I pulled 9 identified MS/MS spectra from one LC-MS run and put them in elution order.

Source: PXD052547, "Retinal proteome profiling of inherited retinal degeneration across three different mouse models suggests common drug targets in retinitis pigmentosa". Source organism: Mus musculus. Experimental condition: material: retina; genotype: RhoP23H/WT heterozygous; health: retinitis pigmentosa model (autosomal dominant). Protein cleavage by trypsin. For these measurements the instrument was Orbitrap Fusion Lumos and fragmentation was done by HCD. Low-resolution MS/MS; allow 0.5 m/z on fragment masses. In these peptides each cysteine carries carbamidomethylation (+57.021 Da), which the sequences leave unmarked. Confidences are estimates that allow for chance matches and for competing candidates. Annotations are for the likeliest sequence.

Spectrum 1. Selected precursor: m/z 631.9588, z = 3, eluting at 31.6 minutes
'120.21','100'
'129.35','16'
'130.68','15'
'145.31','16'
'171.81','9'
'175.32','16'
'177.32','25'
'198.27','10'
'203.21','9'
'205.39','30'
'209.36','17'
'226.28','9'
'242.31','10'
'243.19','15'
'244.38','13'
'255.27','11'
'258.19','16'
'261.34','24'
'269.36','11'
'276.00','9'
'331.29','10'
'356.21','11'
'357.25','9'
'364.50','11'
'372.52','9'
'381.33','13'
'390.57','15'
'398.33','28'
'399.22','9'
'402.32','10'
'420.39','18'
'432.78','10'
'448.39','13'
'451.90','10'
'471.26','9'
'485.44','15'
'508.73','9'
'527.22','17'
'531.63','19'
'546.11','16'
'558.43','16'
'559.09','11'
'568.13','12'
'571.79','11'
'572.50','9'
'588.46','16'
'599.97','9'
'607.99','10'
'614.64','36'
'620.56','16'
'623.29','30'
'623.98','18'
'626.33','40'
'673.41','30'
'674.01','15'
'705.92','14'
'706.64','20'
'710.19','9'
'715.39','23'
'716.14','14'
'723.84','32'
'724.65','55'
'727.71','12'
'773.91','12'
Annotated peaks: {"120.21": "imm(F)", "261.34": "y2", "331.29": "b4-18", "398.33": "y3", "399.22": "y3 isotope", "448.39": "b5", "527.22": "y4", "673.41": "y12(2+)", "723.84": "y13(2+)"}
Matches: {"FGSGVTSNENSSTVEHNK": "99%"}

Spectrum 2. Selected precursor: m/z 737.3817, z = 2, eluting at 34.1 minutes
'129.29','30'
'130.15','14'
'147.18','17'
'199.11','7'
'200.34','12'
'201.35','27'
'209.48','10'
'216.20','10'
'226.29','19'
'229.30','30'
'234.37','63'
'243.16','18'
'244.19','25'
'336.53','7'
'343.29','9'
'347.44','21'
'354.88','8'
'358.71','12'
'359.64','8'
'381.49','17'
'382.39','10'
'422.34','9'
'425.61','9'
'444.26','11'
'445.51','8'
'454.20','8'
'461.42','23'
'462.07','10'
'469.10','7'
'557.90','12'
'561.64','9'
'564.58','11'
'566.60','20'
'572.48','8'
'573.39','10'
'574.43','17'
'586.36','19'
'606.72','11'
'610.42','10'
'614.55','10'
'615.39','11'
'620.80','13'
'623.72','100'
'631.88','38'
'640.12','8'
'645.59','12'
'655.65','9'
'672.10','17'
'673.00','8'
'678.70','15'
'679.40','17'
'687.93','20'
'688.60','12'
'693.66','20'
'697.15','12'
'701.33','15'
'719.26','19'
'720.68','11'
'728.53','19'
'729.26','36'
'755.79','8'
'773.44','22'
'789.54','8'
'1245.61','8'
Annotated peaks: {"147.18": "y1", "201.35": "a2", "216.20": "y2-18", "229.30": "b2", "234.37": "y2", "343.29": "b3", "347.44": "y3", "444.26": "y4-17", "454.20": "b4-17", "461.42": "y4", "566.60": "y10(2+)", "574.43": "y5", "586.36": "b5", "623.72": "y11(2+)", "645.59": "y6", "687.93": "y12(2+)", "701.33": "b6", "728.53": "precursor-18(2+)", "729.26": "precursor-17(2+)", "773.44": "y7", "1245.61": "y11"}
Matches: {"VENKDDQALNLSK": "99%"}

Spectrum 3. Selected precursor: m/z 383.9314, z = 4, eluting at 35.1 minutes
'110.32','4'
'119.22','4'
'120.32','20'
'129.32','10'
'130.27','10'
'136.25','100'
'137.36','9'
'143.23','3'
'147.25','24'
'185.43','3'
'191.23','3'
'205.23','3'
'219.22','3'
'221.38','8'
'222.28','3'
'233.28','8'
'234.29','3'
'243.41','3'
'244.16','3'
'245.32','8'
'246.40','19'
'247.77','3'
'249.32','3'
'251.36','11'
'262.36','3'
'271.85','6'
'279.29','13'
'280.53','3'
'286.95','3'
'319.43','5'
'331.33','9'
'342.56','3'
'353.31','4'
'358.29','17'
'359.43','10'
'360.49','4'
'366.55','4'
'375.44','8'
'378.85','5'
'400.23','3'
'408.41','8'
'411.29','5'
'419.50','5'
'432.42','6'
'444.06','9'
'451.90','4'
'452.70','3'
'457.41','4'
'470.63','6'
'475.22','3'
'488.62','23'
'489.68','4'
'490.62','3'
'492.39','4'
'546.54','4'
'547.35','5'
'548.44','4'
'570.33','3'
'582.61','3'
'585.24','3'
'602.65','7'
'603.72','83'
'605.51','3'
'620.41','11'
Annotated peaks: {"130.27": "y1-17", "136.25": "imm(Y)", "147.25": "y1", "492.39": "b4", "620.41": "b5 or b10(2+)"}
Matches: {"EYAQQVKDYNM[Oxidation]K": "95%"}

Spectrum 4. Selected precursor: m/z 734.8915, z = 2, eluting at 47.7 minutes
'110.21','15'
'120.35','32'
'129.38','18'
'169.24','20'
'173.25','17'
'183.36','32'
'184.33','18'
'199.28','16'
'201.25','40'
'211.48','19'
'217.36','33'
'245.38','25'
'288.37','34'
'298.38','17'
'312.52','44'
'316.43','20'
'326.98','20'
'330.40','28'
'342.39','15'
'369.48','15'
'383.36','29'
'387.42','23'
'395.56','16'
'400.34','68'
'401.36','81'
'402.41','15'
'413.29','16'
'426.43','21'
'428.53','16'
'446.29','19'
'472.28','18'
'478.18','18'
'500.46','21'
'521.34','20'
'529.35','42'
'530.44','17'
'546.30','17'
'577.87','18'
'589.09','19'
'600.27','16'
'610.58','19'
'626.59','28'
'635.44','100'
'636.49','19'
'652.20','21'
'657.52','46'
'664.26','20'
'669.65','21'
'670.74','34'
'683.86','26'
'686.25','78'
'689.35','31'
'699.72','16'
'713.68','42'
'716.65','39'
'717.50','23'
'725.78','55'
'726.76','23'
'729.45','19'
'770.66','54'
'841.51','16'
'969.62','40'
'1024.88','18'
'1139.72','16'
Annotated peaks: {"173.25": "a2", "201.25": "b2", "330.40": "b3", "383.36": "b4-18 or y3-17", "400.34": "y3", "401.36": "b4", "402.41": "b4 isotope", "500.46": "b5", "529.35": "y4", "530.44": "y4 isotope", "657.52": "y5", "725.78": "precursor-18(2+)", "770.66": "y6", "841.51": "y7", "969.62": "y9", "1139.72": "y11"}
Matches: {"LSEAVGAALQEPQR": "99%"}

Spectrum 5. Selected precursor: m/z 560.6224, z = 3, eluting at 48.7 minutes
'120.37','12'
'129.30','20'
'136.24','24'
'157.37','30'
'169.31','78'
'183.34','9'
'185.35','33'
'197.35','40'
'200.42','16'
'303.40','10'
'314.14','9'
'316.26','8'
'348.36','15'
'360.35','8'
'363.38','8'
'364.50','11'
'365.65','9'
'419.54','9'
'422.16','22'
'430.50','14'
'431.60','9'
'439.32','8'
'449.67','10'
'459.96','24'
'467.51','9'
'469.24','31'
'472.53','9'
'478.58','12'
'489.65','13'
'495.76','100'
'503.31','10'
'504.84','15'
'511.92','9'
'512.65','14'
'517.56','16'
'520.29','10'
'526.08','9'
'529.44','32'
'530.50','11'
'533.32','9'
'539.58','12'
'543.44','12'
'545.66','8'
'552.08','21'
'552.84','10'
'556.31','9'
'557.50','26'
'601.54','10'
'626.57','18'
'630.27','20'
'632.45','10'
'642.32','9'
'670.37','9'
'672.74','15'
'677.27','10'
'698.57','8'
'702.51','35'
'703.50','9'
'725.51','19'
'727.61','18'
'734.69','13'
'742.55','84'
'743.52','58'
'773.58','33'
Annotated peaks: {"120.37": "imm(F)", "478.58": "b8(2+)", "504.84": "y9(2+)", "543.44": "b4", "725.51": "y6"}
Matches: {"QEREEALVRGAFM[Oxidation]K": "90%"}

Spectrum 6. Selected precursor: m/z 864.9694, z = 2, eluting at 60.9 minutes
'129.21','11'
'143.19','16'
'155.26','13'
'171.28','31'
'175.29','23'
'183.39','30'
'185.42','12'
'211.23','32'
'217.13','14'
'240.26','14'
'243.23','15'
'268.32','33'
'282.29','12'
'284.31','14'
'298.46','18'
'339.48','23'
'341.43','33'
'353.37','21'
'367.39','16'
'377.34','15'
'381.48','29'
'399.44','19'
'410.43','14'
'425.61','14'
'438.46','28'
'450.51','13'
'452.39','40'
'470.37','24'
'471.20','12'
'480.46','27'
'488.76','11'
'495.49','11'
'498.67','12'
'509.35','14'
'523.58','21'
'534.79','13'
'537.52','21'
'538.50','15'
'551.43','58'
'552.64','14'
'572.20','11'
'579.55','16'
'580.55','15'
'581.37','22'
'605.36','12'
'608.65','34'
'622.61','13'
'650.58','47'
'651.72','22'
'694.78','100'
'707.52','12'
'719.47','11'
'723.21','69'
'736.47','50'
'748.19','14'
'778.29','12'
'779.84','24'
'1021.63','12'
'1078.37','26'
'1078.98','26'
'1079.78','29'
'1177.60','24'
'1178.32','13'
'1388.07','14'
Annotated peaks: {"143.19": "a2", "171.28": "b2", "175.29": "y1", "284.31": "b3", "341.43": "b4", "410.43": "a5", "438.46": "b5", "450.51": "y4", "523.58": "a6", "551.43": "y5 or b6", "608.65": "y6", "622.61": "a7", "650.58": "b7", "651.72": "b7 isotope", "694.78": "y14(2+)", "707.52": "b8", "719.47": "y7-17", "723.21": "y15(2+)", "736.47": "y7", "779.84": "y16(2+)", "1021.63": "y10", "1177.60": "y12 or b13", "1388.07": "y14"}
Matches: {"AVLGPLVGAVDQGTSSTR as its M+1 isotope": "90%"}

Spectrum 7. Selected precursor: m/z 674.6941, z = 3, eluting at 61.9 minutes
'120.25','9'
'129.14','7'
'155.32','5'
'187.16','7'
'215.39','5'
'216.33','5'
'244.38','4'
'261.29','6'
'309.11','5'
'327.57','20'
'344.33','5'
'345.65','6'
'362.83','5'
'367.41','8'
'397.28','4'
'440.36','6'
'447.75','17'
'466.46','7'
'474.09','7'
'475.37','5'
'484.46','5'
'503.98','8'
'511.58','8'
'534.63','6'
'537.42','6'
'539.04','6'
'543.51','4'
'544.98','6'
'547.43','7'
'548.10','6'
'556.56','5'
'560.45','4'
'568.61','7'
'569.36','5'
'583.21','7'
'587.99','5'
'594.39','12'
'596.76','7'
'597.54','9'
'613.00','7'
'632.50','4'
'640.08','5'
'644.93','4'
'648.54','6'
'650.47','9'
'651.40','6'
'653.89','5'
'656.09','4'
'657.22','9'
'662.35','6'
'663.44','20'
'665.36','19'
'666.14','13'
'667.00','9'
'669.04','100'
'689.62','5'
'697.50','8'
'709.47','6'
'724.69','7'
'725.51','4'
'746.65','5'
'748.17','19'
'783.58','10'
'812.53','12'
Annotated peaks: {"447.75": "y8(2+)", "669.04": "precursor-18(3+)", "697.50": "y12(2+)", "748.17": "y13(2+)", "783.58": "y14(2+)"}
Matches: {"QSQLATEEIQGLHLELGR": "99%"}

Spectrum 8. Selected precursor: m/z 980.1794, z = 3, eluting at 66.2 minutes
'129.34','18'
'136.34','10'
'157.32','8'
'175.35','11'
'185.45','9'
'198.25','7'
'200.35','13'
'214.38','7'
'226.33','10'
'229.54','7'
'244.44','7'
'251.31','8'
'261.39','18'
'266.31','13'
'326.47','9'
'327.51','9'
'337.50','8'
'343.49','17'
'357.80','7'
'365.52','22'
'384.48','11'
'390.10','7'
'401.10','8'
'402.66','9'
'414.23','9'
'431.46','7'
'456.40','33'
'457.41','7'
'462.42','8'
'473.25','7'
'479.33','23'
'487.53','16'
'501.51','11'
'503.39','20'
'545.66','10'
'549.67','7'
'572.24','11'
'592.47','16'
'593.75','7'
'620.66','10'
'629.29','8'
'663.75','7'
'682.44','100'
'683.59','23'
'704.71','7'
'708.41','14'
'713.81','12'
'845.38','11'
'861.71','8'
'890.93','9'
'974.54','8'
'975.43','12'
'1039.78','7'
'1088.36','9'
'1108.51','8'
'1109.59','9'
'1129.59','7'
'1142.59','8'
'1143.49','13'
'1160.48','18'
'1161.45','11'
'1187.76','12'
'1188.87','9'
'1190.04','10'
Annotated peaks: {"136.34": "imm(Y)", "175.35": "y1", "244.44": "a3", "343.49": "y3", "431.46": "b7(2+)", "456.40": "y4", "457.41": "y4 isotope", "487.53": "y8(2+)", "682.44": "y6", "683.59": "y6 isotope", "713.81": "b13(2+)", "845.38": "y7", "1039.78": "y19(2+)", "1108.51": "y20(2+)", "1142.59": "b10-18", "1160.48": "b10", "1161.45": "b10 isotope", "1187.76": "y10", "1188.87": "y10 isotope", "1190.04": "y21(2+)"}
Matches: {"ALSECYHLSVPPAVNLVDKYPELPAR": "99%"}

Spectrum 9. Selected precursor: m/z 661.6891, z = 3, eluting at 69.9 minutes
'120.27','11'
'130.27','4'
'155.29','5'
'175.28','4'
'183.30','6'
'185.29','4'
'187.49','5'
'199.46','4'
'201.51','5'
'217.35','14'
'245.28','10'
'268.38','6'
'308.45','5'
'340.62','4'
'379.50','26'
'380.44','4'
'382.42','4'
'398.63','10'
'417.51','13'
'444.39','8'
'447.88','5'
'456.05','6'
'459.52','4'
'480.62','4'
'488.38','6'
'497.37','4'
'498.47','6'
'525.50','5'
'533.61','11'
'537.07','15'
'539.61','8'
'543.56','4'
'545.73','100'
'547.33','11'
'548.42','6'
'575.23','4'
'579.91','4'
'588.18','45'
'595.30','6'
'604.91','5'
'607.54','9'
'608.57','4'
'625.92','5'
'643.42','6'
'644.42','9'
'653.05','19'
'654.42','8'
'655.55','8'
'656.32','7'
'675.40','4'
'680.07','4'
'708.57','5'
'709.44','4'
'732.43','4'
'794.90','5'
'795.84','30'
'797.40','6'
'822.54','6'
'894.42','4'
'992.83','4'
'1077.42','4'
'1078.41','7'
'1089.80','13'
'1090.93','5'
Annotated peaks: {"120.27": "imm(F)", "175.28": "y1", "308.45": "b3", "379.50": "b4", "380.44": "b4 isotope", "398.63": "b8(2+)", "444.39": "y4", "533.61": "b6", "545.73": "y10(2+)", "595.30": "y11(2+)", "607.54": "y5", "608.57": "y5 isotope", "708.57": "y6", "822.54": "y7", "992.83": "y9", "1089.80": "y10", "1090.93": "y10 isotope"}
Matches: {"HGLAPGFDVPGLNTYGVLR": "99%"}